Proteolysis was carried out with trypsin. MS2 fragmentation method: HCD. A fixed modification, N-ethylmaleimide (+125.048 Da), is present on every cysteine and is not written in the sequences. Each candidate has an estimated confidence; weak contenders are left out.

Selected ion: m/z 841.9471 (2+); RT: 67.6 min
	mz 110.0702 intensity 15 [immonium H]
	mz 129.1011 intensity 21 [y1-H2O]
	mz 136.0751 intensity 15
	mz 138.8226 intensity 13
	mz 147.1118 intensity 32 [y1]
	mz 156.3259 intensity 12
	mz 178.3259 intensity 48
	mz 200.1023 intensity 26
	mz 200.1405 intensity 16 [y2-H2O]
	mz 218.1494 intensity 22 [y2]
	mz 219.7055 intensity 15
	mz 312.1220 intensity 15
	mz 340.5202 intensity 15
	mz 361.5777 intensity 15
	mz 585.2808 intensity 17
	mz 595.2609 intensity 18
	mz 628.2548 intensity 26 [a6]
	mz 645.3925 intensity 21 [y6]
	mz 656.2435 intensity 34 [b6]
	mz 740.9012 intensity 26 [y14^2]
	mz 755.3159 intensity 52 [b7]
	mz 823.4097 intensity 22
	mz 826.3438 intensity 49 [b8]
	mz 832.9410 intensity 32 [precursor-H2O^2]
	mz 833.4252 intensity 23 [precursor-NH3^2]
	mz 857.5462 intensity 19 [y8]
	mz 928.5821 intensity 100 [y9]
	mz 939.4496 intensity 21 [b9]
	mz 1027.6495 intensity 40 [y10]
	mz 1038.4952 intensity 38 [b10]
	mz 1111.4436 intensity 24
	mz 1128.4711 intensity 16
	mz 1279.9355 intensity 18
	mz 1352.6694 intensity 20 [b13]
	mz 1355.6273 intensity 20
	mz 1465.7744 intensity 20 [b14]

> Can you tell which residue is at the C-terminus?
Residue: lysine (K).

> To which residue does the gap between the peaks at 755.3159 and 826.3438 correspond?
The distance between the peaks is 71.0279, which fits the residue mass of alanine (A), 71.0371.

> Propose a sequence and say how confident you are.
AMDNSHVALVSLNLAK (almost certain)